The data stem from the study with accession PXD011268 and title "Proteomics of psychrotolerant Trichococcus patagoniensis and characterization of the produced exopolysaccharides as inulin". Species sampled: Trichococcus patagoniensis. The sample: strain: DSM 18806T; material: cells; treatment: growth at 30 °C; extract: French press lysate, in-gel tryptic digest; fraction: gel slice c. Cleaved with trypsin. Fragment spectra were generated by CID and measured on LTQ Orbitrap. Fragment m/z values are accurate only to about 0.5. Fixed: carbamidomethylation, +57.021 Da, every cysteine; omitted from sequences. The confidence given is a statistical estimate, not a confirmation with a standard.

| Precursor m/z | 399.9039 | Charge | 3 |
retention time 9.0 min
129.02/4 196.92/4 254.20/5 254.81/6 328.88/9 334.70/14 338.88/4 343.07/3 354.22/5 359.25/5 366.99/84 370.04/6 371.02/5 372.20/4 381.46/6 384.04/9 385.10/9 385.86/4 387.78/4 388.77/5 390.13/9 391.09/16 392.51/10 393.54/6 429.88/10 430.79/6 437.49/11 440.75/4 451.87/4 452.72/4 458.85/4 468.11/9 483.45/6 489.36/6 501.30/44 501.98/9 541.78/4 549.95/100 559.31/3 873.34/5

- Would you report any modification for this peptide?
  No, nothing to report.

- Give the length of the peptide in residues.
  11 residues.

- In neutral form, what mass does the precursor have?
  The value is 1196.690 Da, the product of (m/z − 1.00728) and 3.

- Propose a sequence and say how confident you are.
  VPKDKAEAIAR (prob. 99%)

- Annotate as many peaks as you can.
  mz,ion
549.95,y10(2+)
366.99,y10(3+)
501.30,y9(2+)
334.70,y9(3+)
437.49,y8(2+)
328.88,y9-H2O(3+) or y9-NH3(3+)
385.10,b7(2+)
359.25,y3
873.34,y8
559.31,y5

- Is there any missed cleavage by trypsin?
  The missed-cleavage count is 2, with no cut after K3 and K5.

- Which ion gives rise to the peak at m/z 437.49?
  Peak at m/z 437.49, assigned y8(2+): the last 8 residues (DKAEAIAR), charge 2+.